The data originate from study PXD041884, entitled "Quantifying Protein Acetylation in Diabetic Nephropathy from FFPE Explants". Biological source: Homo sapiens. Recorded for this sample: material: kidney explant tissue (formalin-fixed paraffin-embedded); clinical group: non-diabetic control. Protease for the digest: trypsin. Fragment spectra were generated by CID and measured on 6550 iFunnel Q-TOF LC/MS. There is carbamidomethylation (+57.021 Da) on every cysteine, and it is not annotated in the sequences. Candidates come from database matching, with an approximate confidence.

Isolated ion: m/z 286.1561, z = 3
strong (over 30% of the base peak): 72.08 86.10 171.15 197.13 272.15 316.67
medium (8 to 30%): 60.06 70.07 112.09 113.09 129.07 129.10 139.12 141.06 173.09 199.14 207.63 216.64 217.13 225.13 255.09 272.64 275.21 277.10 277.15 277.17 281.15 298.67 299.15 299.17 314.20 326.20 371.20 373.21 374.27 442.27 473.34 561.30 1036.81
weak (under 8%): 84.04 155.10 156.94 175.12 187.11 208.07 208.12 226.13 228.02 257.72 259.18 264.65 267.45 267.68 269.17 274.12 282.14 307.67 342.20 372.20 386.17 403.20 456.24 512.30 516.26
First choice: (pyro)-QLAEKER
Match probability: 95%
PTMs: cyclisation to pyroglutamate on the N-terminus
Calculated mass: 855.4450 Da
Matched intensity: 42%
Bonds covered: 5 of 6
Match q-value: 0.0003
Protein: Protein Hook homolog 1 (HOOK1, Q9UJC3)
Organism: Homo sapiens
Measured neutral mass: 855.446 Da
Residues the ladder does not order: E4-K5
Assigned peaks: 84.04: a1; 86.10: imm. L/I; 175.12: y1; 197.13: a2; 207.63: y3-H2O^2+; 208.12: y3-NH3^2+; 225.13: b2; 272.15: y4-H2O^2+; 272.64: y4-NH3^2+; 277.15: b5^2+; 281.15: y4^2+; 307.67: y5-H2O^2+; 316.67: y5^2+; 373.21: y6^2+; 561.30: y4